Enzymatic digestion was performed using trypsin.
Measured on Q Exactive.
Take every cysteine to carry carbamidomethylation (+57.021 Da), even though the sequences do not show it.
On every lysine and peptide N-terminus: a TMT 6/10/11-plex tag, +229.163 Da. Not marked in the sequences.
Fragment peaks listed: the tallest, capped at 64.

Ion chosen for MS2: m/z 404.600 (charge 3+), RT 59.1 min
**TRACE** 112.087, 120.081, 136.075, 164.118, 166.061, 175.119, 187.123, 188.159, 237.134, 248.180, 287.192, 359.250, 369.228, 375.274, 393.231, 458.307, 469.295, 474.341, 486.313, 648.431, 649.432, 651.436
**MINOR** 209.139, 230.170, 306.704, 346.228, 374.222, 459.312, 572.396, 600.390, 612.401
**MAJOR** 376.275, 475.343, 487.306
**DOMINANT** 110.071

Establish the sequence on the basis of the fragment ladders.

From precursor m/z 404.600 and charge 3+, the neutral mass comes to 1210.778 Da.

Take water plus a proton (19.018) as the start and read the y series from the C-terminus:
y1 376.275: +357.257 = K(+229.16)
y2 475.343: +99.068 = V
y3 612.401: +137.058 = H
From the end of the y ladder to the whole peptide (MH+): 599.38 = unidentified residues

b ions: N-terminus first, starting mass one proton (1.007):
b1 287.192: +286.185 = G with the terminal +229.16
b2 374.222: +87.030 = S
b3 487.306: +113.084 = L/I
b4 600.390: +113.084 = L/I
Step from the final b ion to the whole peptide (MH+ - H2O): 593.38 = unidentified residues

Assigned peptide GSLIHVK, theoretical mass 1210.780 Da. The ladders do not distinguish L from I.

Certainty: very strong
Labelled peaks: {"y1": 376.275, "y2": 475.343, "y3": 612.401, "y3++": 306.704, "b1": 287.192, "b2": 374.222, "b3": 487.306, "b4": 600.390, "b5++": 369.228, "y1-NH3": 359.250, "b3-H2O": 469.295, "a2": 346.228, "a3": 459.312, "a4": 572.396, "internal HV-CO": 209.139, "internal HV": 237.134, "immonium H": 110.071, "whole tag": 230.170}